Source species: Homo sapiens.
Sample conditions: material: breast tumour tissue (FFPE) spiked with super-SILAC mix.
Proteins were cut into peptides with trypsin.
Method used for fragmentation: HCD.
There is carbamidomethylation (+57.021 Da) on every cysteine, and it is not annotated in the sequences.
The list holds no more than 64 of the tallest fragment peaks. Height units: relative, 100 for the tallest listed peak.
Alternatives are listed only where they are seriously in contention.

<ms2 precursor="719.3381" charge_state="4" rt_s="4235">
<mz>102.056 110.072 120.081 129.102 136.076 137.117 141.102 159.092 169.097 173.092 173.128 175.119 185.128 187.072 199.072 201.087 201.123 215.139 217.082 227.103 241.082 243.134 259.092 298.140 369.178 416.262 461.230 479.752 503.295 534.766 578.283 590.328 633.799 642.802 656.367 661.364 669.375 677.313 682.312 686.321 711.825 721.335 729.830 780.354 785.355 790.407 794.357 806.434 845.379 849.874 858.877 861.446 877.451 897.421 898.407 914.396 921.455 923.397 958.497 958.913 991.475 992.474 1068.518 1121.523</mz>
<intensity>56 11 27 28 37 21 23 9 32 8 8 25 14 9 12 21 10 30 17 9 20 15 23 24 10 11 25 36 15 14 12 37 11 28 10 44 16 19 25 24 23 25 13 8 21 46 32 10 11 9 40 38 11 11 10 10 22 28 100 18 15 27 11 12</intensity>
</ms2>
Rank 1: RVIGQDHDFSESSEEEAPAEASSGALR
Confidence in the match: confident, 99%
Modifications: none; Calculated monoisotopic mass: 2873.3064 Da; Mass error: +5.9 ppm; Backbone bonds with an ion: 19 of 26; Neutral mass: 2873.323 Da; Order not fixed by the main ion series: R1-D6, G24-L26
Fragment ions:
immonium E 102.056
immonium H 110.072
b(2)-NH3++ 120.081
int. AP-CO 141.102
int. AP 169.097
int. EA-CO 173.092
y(1) 175.119
int. AL 185.128
int. SE-H2O 199.072
int. EA 201.087
int. SE 217.082
int. EE-H2O 241.082
int. EE 259.092
int. EAP 298.140
int. EAPA 369.178
y(4) 416.262
b(8)++ 461.230
y(10)++ 479.752
y(5) 503.295
b(9)++ 534.766
b(10)++ 578.283
y(6) 590.328
b(11)-H2O++ 633.799
b(11)++ 642.802
y(7) 661.364
b(6) 669.375
b(12)-H2O++ 677.313
b(12)++ 686.321
b(13)++ 729.830
b(14)-H2O++ 785.355
y(8) 790.407
b(14)++ 794.357
b(7) 806.434
b(15)-H2O++ 849.874
b(15)++ 858.877
y(9) 861.446
b(16)-H2O++ 914.396
b(8) 921.455
b(16)++ 923.397
y(10) 958.497
b(17)++ 958.913
b(9) 1068.518